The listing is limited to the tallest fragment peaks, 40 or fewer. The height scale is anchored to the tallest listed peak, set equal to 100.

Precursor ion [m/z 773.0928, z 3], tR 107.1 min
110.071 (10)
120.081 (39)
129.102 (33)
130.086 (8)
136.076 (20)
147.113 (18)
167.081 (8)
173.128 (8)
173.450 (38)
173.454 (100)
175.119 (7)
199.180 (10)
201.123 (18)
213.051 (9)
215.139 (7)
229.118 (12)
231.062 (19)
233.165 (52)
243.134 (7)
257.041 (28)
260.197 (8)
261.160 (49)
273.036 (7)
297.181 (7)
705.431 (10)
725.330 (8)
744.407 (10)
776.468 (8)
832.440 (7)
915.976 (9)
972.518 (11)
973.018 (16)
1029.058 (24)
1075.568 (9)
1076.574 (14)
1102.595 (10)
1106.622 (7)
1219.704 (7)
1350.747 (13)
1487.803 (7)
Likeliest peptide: IFIIDEVHMLTTQAFNALLK
Match confidence: 99%
Chemical formula: C108H173N25O29S
Mass error: +0.6 ppm
Backbone bonds with an ion: 12 of 19
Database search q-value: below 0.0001
Order not shown by the fragments: D5-V7, T11-Q13, F15-L18
Fragment matches: y1 147.113, y2 260.197, y6 705.431, y7 776.468, y10 1106.622, y11 1219.704, y12 1350.747, y13 1487.803, y13^2 744.407, y16^2 915.976, y17^2 972.518, y18^2 1029.058, y19^2 1102.595, b2 261.160, y1-H2O 129.102, y1-NH3 130.086, a2 233.165, internal ID-CO 201.123, internal LT 215.139, internal ID 229.118, immonium H 110.071, immonium F 120.081, y17^2 M+1 973.018

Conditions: Species in the dataset: Sulfurospirillum multivorans and Sulfurospirillum cavolei NBRC 109482. Sample details: material: cells; extract: crude extract, short SDS gel cleanup. Proteins were proteolysed with trypsin. Peptides were fragmented with HCD and the spectra were recorded on Orbitrap Fusion.